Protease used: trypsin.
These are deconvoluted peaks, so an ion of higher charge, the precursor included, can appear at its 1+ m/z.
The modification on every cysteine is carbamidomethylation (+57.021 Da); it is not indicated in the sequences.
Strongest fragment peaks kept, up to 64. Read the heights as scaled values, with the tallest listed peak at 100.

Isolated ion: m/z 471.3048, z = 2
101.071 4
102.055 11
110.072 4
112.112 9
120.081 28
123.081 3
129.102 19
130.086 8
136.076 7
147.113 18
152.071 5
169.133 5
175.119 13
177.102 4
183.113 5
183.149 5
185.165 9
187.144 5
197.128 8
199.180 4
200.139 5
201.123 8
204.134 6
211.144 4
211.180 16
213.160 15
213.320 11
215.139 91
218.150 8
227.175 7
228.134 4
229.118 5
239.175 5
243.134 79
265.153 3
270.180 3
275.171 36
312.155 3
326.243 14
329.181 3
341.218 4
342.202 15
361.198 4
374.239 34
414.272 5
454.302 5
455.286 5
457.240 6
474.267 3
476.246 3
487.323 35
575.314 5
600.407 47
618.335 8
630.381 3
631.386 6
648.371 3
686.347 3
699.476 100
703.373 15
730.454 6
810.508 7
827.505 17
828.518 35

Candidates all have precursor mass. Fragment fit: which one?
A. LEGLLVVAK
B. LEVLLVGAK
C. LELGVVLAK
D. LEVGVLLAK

B

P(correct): 99%
Interpreted peaks:
  102.055 E immonium
  129.102 y1-H2O
  130.086 y1-NH3
  147.113 y1
  185.165 int(VL-CO)
  199.180 int(LL-CO)
  200.139 y2-H2O
  201.123 y2-NH3
  213.160 int(VL)
  215.139 a2
  218.150 y2
  227.175 int(LL)
  228.134 int(VGA)
  229.118 int(EV)
  243.134 b2
  270.180 int(LVG)
  275.171 y3
  326.243 int(VLL)
  341.218 int(LVGA)
  342.202 b3
  374.239 y4
  455.286 b4
  487.323 y5
  600.407 y6
  699.476 y7
  810.508 y8-H2O
  828.518 y8